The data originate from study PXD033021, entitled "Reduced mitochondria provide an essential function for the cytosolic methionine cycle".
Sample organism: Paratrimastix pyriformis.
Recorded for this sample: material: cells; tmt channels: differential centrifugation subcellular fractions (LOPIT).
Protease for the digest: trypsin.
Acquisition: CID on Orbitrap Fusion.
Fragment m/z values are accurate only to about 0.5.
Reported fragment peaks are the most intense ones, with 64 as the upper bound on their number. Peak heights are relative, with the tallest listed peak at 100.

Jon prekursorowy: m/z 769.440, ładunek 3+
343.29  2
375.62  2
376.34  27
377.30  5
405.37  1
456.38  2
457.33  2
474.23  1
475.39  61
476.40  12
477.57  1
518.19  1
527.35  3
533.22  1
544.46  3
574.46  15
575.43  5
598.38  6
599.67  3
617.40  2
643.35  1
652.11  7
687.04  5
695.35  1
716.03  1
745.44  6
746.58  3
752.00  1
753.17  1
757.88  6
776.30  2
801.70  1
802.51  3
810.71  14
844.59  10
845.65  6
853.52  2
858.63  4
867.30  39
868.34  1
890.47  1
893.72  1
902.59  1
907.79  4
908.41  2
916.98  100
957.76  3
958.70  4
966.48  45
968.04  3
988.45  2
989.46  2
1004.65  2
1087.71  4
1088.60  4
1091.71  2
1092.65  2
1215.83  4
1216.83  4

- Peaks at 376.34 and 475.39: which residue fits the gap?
  The gap is 99.05, which matches valine (V), residue mass 99.07.

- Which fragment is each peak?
  y_1+ +K[TMT6plex] at 376.34, y_2+ +V at 475.39, y_3+ +V at 574.46, y_5+ +DL at 802.51, y_7+ +SD at 1004.65, b_3+ +[TMT6plex]-LLA at 527.35, b_4+ +A at 598.38, b_5+ +F at 745.44, b_6+ +V at 844.59, b_7+ +N at 958.70, b_8+ +E at 1087.71, b_8++ at 544.46, b_9+ +Q at 1215.83, b_10++ +S at 652.11, b_13++ +SDD at 810.71, b_14++ +L at 867.30, b_15++ +V at 916.98, b_16++ +V at 966.48, y_1+ 13C at 377.30, y_2+ 13C at 476.40, y_3+ 13C at 575.43, b_5+ 13C at 746.58, b_6+ 13C at 845.65, b_9+ 13C at 1216.83

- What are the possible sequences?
  1) [TMT6plex]-LLAAFVNEQSSDDLVVK[TMT6plex] (confidence 0.99)

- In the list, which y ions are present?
  y1, y2, y3, y5 and y7.

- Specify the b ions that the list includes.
  b3, b4, b5, b6, b7, b8, b9, b10, b13, b14, b15 and b16.

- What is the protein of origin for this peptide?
  Sperm-associated antigen 6 (PAPYR_1428, A0ABQ8USW8), residues 382 to 398.